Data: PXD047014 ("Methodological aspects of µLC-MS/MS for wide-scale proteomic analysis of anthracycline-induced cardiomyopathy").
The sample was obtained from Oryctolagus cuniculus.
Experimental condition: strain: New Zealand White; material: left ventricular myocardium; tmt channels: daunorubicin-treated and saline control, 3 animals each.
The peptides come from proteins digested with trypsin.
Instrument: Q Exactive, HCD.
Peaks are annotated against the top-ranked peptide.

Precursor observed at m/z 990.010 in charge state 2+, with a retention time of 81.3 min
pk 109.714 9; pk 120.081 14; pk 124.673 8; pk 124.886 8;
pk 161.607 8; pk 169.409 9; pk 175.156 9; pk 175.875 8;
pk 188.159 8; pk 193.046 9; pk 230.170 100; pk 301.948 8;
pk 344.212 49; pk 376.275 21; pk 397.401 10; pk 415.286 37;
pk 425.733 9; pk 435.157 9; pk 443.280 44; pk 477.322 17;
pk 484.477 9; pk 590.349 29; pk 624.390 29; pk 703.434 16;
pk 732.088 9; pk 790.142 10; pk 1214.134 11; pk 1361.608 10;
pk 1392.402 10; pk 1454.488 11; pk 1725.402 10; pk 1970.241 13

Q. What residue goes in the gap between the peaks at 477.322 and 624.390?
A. Observed difference: 147.068. Matching residue: phenylalanine (F). Residue mass: 147.068.

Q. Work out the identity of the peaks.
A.
376.275  y1 +K(+229.16)
477.322  y2 +T
624.390  y3 +F
344.212  b1 +(+229.16)-N
443.280  b2 +V
590.349  b3 +F
703.434  b4 +I
415.286  a2
120.081  immonium F
230.170  cleaved tag

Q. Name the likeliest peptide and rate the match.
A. (+229.16)-NVFIEC(+45.99)TGTDFTK(+229.16)
Reliability: 0.99

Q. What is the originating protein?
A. Phenylalanine--tRNA ligase beta subunit (FARSB, A0A5F9CFH0), residues 250 to 262.

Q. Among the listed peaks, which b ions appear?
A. b1, b2, b3 and b4.